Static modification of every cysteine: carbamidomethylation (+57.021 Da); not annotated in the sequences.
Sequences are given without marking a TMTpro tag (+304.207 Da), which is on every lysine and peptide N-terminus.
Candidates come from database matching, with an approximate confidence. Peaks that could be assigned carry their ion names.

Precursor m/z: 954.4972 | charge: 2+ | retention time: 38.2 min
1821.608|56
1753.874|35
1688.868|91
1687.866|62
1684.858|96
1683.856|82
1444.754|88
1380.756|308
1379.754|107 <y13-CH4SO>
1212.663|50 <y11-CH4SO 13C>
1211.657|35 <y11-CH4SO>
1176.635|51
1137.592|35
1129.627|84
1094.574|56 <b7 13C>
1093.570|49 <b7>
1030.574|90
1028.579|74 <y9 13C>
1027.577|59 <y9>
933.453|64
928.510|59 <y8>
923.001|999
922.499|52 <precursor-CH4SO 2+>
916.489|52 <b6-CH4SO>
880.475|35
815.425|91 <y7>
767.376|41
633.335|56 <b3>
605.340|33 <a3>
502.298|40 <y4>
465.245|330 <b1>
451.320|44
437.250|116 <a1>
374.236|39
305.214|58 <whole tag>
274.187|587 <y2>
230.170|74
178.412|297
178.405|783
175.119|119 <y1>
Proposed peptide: CPAM(ox)TVLPSEIDVR
Reliability: very strong
Other possibilities: nothing close
Formula: C75[13C]7H139N19[15N]2O26S2 | Theoretical neutral mass: 1906.9817 Da | Precursor error: -1.0 ppm | Explained intensity: 37% | Bond coverage: 8 of 13 | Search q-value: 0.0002 | Protein's organism: Homo sapiens | Neutral mass: 1906.980 Da | Order not shown by the fragments: P2-A3, M4-T5, P8-E10, I11-D12

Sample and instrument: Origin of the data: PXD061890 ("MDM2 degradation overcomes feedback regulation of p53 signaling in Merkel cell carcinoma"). The specimen is from Homo sapiens. Proteolytic enzyme: trypsin. Acquisition details: instrument Orbitrap Fusion Lumos, fragmentation HCD.